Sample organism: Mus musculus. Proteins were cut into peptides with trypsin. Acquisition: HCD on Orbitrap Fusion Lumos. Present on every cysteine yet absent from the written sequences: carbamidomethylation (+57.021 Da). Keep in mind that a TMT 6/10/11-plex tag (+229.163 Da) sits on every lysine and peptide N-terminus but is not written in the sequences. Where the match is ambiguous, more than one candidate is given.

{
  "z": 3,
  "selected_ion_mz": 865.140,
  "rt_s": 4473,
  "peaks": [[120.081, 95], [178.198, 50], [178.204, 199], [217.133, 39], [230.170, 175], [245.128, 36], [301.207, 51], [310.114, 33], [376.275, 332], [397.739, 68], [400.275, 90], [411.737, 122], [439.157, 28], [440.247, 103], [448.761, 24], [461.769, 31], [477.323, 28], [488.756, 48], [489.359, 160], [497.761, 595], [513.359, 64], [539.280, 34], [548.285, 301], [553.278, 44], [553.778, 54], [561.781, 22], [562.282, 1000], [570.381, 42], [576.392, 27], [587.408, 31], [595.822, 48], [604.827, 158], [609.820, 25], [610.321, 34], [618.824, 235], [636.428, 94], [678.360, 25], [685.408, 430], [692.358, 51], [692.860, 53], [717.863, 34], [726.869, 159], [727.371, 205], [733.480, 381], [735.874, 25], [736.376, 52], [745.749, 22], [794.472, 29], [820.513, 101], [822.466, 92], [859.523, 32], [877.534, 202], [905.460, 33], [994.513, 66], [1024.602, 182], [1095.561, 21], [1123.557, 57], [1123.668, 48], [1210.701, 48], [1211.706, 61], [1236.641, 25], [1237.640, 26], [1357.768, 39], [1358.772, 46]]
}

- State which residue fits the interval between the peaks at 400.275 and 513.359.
  Observed difference: 113.084. Matching residue: leucine or isoleucine (L/I). Residue mass: 113.084.

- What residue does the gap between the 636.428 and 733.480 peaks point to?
  The difference is 97.052, which corresponds to proline (P), residue mass 97.053.

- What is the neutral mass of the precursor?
  Using (m/z − 1.00728) × 3, the mass is 2592.398 Da.

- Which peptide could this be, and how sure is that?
  AVIGDHGDEIFSVFGSPFLK
Reliability: almost certain
Could also be: none found

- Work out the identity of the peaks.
  120.08 = immonium F; 217.13 = internal-PF-CO; 230.17 = tag ion; 245.13 = internal-PF; 301.21 = b1; 310.11 = internal-GDH; 376.28 = y1; 400.28 = b2; 411.74 = b6^2+; 439.16 = internal-HGDE; 440.25 = b7^2+; 488.76 = b8-H2O^2+; 489.36 = y2; 497.76 = b8^2+; 513.36 = b3; 553.28 = b9-H2O^2+; 553.78 = b9-H2O^2+ 13C; 562.28 = b9^2+; 570.38 = b4; 609.82 = b10-H2O^2+; 610.32 = b10-H2O^2+ 13C; 618.82 = b10^2+; 636.43 = y3; 685.41 = b5; 692.36 = b11^2+; 692.86 = b11^2+ 13C; 726.87 = b12-H2O^2+; 727.37 = b12-H2O^2+ 13C; 733.48 = y4; 735.87 = b12^2+; 794.47 = a6; 820.51 = y5; 822.47 = b6; 859.52 = y6-H2O; 877.53 = y6; 994.51 = b8; 1024.60 = y7; 1095.56 = a9; 1123.56 = b9; 1123.67 = y8; 1210.70 = y9; 1211.71 = y9 13C; 1236.64 = b10; 1237.64 = b10 13C; 1357.77 = y10; 1358.77 = y10 13C

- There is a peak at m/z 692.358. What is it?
  The peak at m/z 692.358 is b11^2+: the first 11 residues (AVIGDHGDEIF), charge 2+.

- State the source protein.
  Carboxylesterase 1D (Ces1d, Q8VCT4), residues 461 to 480.

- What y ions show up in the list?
  y1, y2, y3, y4, y5, y6, y7, y8, y9 and y10.

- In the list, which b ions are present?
  b1, b2, b3, b4, b5, b6, b7, b8, b9, b10, b11 and b12.